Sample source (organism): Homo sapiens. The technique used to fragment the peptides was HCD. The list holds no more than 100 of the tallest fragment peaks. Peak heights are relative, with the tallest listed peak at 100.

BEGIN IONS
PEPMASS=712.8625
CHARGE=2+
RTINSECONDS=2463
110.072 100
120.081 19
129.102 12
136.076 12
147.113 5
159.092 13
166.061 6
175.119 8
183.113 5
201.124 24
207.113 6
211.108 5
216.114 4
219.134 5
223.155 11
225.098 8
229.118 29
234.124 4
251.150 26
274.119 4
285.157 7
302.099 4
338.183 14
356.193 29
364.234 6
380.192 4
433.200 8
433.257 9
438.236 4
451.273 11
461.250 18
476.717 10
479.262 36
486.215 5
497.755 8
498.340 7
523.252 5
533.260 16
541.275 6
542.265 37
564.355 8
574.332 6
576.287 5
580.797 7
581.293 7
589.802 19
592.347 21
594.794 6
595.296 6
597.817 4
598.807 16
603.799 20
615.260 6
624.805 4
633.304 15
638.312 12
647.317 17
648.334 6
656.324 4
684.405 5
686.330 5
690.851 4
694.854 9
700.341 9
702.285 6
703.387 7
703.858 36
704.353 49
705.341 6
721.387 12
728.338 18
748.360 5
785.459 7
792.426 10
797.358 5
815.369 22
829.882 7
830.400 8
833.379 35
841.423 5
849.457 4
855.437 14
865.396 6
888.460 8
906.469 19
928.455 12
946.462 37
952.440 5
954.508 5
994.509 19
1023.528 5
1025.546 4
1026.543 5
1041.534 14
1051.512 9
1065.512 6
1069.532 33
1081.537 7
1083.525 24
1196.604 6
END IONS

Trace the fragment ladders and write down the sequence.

Precursor m/z 712.8625 at 2+ works out to 1423.710 Da neutral mass.

y ladder, read from the C-terminal end, beginning with water plus a proton (19.018):
y2 219.134: +200.116 = a gap consistent with L/I + S, or T + V
y3 356.193: +137.059 = H
y(n) 633.304: +277.111 = a gap consistent with N + Y
y(n) 833.379: +200.075 = a gap consistent with A + E
y(n) 946.462: +113.083 = L/I
y(n) 1083.525: +137.063 = H
y(n) 1196.604: +113.079 = L/I
The gap from the last y ion to the whole peptide (MH+) is 228.11, which corresponds to a gap consistent with D + L/I, or E + V

b series from the N-terminal end, starting value H+ (1.007):
b2 229.118: +228.111 = a gap consistent with D + L/I, or E + V, or M + P
b4 479.262: +250.144 = a gap consistent with H + L/I
b5 592.347: +113.085 = L/I
b6 721.387: +129.040 = E
b7 792.426: +71.039 = A
b(n) 906.469: +114.043 = perhaps N, or G + G
b(n) 1069.532: +163.063 = Y
What is left from the last b ion to MH+ less water: 337.18 = a stretch of undetermined residues

That gives (228.111 Da)LHLEA(114.043 Da)YH(200.116 Da); these steps do not settle the rest. L = Leu or Ile.

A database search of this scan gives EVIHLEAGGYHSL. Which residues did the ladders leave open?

228.111 Da is EV, whose residues add up to 228.111.
114.043 Da is GG, whose residues add up to 114.043.
200.116 Da is SL, whose residues add up to 200.116.
The peptide's calculated mass is 1423.710 Da.

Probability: 99%
Assignments: 219.13 y2, 356.19 y3, 633.30 y6, 833.38 y8, 946.46 y9, 1083.53 y10, 542.27 y10(2+), 1196.60 y11, 598.81 y11(2+), 648.33 y12(2+), 229.12 b2, 479.26 b4, 592.35 b5, 721.39 b6, 792.43 b7, 906.47 b9, 1069.53 b10, 603.80 b11(2+), 647.32 b12(2+), 338.18 y3-H2O, 686.33 y7-H2O, 815.37 y8-H2O, 928.46 y9-H2O, 1065.51 y10-H2O, 533.26 y10-H2O(2+), 589.80 y11-H2O(2+), 211.11 b2-H2O, 461.25 b4-H2O, 574.33 b5-H2O, 888.46 b9-H2O, 1051.51 b10-H2O, 594.79 b11-H2O(2+), 638.31 b12-H2O(2+), 201.12 a2, 564.36 a5, 1041.53 a10, 703.86 precursor-H2O(2+), 704.35 precursor-NH3(2+), 223.16 IH-CO internal, 225.10 HS internal, 251.15 IH internal, 364.23 IHL internal, 380.19 HLE internal, 110.07 H immonium, 136.08 Y immonium, 595.30 b11-H2O(2+) isotope